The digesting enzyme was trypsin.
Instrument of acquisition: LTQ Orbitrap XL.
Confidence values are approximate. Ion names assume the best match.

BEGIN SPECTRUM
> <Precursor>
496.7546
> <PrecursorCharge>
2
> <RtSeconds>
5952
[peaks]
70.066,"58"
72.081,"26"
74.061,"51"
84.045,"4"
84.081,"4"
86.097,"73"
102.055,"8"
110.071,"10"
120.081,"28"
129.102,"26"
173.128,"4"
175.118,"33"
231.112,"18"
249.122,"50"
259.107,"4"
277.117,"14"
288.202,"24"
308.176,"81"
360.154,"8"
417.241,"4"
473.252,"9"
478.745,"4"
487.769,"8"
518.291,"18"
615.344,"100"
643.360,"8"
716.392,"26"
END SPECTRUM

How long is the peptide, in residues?
Its length is 8 residues.

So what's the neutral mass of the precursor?
Take the m/z, subtract 1.00728, multiply what remains by 2, and you get 991.495 Da.

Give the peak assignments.
Imm-P	70.066
Imm-T	74.061
Imm-E-H2O	84.045
Imm-L/I	86.097
a1	102.055
Imm-F	120.081
y1	175.118
a2	249.122
b2-H2O	259.107
b2	277.117
y2	288.202
y5^2+	308.176
b3-H2O	360.154
y3	417.241
y4	518.291
y5	615.344
y6	716.392

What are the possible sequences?
EFTPTELR (prob. 99%)

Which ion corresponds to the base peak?
You are looking at y5 at m/z 615.344, which corresponds to the last 5 residues (PTELR), charge 1+.

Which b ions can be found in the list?
b2.

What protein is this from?
Flagellar motor switch protein FliM (fliM, Q88EU5), residues 144 to 151.

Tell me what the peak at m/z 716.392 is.
For m/z 716.392, the assignment is y6: the last 6 residues (TPTELR), charge 1+.